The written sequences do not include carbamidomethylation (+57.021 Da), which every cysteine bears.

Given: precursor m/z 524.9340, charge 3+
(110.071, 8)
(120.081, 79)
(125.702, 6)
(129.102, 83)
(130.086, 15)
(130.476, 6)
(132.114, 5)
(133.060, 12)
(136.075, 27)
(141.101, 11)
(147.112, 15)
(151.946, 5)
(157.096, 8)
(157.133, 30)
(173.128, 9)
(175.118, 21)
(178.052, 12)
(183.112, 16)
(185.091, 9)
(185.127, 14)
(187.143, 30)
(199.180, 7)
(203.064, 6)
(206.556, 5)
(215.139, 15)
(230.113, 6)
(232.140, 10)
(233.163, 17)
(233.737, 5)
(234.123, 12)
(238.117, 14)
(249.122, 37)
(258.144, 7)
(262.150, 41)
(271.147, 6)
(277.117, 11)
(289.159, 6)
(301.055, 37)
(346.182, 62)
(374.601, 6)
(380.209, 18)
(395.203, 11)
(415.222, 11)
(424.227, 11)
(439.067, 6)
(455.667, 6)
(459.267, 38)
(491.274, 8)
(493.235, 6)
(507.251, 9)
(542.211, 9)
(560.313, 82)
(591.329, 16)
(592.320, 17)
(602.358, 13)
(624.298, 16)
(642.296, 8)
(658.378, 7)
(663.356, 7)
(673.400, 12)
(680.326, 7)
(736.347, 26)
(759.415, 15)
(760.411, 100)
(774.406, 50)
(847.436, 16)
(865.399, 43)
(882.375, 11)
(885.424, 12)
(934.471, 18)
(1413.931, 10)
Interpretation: ETKPADEELTLGNR (prob. 90%)
PTMs: none; Chemical formula: C65H109N19O26; Precursor mass error: +0.7 ppm; Explained intensity: 18%; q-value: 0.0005; From protein: Late embryogenesis abundant protein (SAMN05444388_101126, A0A1M6RQP1); Residues: 25-38; Taxon: Flavobacterium johnsoniae; Neutral mass: 1571.780 Da
What each peak is: 560.313 y5; 346.182 y3; 459.267 y4; 175.118 y1; 624.298 b6-H2O; 673.400 y6; 882.375 b8-H2O; 289.159 y2

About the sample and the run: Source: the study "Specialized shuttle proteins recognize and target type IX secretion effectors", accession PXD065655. Sample species: Flavobacterium johnsoniae. Sample details: strain: CJ1827 (streptomycin-resistant derivative of ATCC 17061); material: cell lysate; medium: Casitone Yeast Extract (CYE); extract: anti-GFP co-immunoprecipitation after DSSO cross-linking. Peptides were generated by digestion with trypsin. Source instrument: Q Exactive Plus. Fragment m/z values are singly charged equivalents where a charge could be assigned, and as recorded otherwise.